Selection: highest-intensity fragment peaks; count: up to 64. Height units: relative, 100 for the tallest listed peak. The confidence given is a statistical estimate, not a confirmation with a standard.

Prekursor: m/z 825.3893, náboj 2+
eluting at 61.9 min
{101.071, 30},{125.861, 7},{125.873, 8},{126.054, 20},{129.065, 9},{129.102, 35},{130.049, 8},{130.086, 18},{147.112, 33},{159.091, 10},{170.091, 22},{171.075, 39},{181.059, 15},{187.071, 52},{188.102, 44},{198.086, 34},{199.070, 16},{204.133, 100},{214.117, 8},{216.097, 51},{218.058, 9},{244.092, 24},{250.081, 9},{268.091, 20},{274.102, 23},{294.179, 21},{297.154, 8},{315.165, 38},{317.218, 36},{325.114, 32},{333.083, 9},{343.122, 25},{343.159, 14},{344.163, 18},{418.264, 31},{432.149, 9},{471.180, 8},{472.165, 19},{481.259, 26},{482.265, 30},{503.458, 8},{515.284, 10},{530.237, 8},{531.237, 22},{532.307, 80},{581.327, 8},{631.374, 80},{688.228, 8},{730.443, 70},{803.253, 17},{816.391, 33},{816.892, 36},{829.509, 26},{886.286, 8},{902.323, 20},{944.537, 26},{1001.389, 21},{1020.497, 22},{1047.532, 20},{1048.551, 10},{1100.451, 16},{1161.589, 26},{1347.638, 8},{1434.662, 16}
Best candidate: QSSGENCDVVVNTLGK
Est. probability: 0.99
Elemental formula: C66H112N20O27S; Calculated mass: 1648.7726 Da; Share of listed intensity explained: 71%; Source protein: Polymeric immunoglobulin receptor (PIGR, P01833); Residues whose order the peaks leave open: Q1-S2, S3-E5, N6-C7
Peak annotations: a1 101.071 | y1-H2O 129.102 | y1-NH3 130.086 | y1 147.112 | int GE 187.071 | a2 188.102 | b2-H2O 198.086 | b2-NH3 199.070 | y2 204.133 | int VN 214.117 | b2 216.097 | int NC 218.058 | int EN 244.092 | int SGE 274.102 | int VNT-H2O 297.154 | int VNT 315.165 | y3 317.218 | int NCD 333.083 | b4-NH3 343.122 | y4 418.264 | int NCDV 432.149 | b5-H2O 471.180 | b5-NH3 472.165 | y5-NH3 515.284 | y5 532.307 | y6 631.374 | b7-H2O 688.228 | y7 730.443 | b8-H2O 803.253 | parent-H2O(2+) 816.391 | parent-H2O(2+) M+1 816.892 | y8 829.509 | b9-H2O 902.323 | y9 944.537 | b10-H2O 1001.389 | y11 1161.589

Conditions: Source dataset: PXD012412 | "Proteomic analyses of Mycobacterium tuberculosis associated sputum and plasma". Organisms in this study: Mycobacterium tuberculosis and Homo sapiens. The sample: extract: FASP tryptic digest. enzyme=trypsin. Spectra were recorded on Q Exactive using HCD fragmentation.